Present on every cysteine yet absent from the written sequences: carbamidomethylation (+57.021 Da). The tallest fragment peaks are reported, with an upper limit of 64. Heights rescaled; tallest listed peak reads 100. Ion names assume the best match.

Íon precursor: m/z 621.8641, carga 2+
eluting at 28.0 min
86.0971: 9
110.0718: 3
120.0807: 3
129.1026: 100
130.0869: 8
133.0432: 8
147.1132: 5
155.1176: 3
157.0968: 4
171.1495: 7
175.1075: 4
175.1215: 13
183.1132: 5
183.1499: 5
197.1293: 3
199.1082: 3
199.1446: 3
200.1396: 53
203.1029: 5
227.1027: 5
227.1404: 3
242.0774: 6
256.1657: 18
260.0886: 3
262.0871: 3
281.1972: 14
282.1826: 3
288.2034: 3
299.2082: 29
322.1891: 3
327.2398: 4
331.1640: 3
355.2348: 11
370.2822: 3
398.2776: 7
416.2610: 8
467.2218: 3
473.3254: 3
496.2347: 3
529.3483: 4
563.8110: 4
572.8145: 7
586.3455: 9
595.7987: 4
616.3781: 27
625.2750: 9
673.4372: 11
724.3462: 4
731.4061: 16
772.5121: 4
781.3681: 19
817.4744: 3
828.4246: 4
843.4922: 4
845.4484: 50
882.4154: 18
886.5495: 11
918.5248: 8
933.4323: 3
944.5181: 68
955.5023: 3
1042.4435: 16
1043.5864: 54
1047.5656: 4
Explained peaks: 175.1215 [y1 +R] | 288.2034 [y2 +L] | 416.2610 [y4 +GA] | 529.3483 [y5 +L] | 616.3781 [y6 +S] | 731.4061 [y7 +D] | 845.4484 [y8 +N] | 944.5181 [y9 +V] | 1043.5864 [y10 +V] | 586.3455 [y11^2 +K] | 200.1396 [b2 +AK] | 299.2082 [b3 +V] | 398.2776 [b4 +V] | 828.4246 [y8-17] | 183.1132 [b2-17] | 281.1972 [b3-18] | 282.1826 [b3-17] | 370.2822 [a4] | 171.1495 [internal VV-28] | 199.1446 [internal VV] | 327.2398 [internal KVV] | 355.2348 [internal LGAL] | 86.0971 [imm. L/I]
ID: AKVVNDSLGALR
ID confidence: secure
Mods: none | Chemical formula: C53H95N17O17 | Calculated monoisotopic mass: 1241.7092 Da | Precursor error: +3.6 ppm | Matched intensity: 55% | Residues the ladder does not order: G9-A10

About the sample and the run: Sample from Burkholderia sp. H5.7(2011). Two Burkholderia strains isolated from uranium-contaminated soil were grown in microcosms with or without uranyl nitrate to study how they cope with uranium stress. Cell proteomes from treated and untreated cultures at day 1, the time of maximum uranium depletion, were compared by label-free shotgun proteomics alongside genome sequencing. Sample conditions: strain: SRS-46; genome: SAMN08567954; material: cells; treatment: untreated (no uranium); dose: 0 µM uranium; time: 1 day; medium: 4 M medium with 0.04% yeast extract. The peptides result from digestion with trypsin. MS used: Q Exactive.